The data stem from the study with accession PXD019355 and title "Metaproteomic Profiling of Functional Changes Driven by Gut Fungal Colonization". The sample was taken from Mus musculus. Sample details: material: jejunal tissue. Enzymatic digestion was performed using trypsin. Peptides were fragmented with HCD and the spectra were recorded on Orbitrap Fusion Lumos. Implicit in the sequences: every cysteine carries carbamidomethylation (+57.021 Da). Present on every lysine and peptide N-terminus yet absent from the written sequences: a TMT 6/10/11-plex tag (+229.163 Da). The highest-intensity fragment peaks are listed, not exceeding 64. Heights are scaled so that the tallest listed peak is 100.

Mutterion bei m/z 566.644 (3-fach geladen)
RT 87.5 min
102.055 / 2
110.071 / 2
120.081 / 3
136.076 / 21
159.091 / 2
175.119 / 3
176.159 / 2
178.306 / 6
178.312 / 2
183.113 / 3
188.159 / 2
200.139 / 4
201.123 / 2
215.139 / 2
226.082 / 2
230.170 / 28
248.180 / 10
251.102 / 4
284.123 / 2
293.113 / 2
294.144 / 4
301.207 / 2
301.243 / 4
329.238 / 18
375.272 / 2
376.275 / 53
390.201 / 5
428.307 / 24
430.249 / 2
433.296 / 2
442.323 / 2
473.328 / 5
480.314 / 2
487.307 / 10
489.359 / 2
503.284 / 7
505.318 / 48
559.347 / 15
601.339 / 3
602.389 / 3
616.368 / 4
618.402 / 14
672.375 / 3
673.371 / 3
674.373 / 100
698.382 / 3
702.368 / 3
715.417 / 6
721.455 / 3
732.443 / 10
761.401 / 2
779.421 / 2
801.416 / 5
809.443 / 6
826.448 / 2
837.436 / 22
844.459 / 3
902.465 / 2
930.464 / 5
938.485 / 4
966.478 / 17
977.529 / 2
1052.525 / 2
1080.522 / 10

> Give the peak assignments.
y1 at 376.275 | y2 at 505.318 | y3 at 618.402 | y4 at 732.443 | b1 at 329.238 | b2 at 428.307 | b3 at 559.347 | b4 at 674.373 | b5 at 837.436 | b6 at 966.478 | b7 at 1080.522 | y2-18 at 487.307 | y4-17 at 715.417 | y5-17 at 844.459 | a1 at 301.243 | a5 at 809.443 | a6 at 938.485 | a7 at 1052.525 | internal YE at 293.113 | immonium E at 102.055 | immonium Y at 136.076 | intact tag at 230.170

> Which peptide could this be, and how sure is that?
{"VVMDYENLEK": "99%"}